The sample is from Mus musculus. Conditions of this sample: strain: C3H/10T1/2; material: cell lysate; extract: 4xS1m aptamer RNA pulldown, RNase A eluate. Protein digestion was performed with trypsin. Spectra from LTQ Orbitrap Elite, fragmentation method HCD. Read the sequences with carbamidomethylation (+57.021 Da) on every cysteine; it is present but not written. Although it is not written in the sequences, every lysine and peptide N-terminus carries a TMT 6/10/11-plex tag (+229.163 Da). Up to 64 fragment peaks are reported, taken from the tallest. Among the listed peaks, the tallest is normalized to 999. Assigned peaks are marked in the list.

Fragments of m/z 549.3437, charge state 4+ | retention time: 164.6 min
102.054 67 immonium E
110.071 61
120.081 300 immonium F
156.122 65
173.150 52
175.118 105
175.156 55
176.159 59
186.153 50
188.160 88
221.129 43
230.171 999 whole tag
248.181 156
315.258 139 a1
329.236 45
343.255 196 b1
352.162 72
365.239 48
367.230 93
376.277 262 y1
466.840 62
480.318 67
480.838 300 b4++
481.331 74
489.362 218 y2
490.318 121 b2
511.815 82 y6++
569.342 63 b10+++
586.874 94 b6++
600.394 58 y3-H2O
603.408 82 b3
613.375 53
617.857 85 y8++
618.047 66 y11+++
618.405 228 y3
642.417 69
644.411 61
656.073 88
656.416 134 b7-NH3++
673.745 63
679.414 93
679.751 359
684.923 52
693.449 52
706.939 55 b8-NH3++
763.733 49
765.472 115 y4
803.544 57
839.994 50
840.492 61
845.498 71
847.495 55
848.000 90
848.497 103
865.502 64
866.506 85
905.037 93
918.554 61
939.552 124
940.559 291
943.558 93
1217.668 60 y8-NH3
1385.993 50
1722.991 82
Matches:
#1 IFIKPDRTFELK [very high, 99%]
Mods: only the fixed ones
Elemental formula: C96[13C]12H175N20[15N]3O24
Monoisotopic mass: 2193.3494 Da
Precursor mass error: -1.7 ppm
Share of listed intensity explained: 51%
Bond coverage: 9 of 11
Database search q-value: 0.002
Organism: Mus musculus
Precursor neutral mass: 2193.346 Da
Order not fixed by the main ion series: P5-D6, R7-T8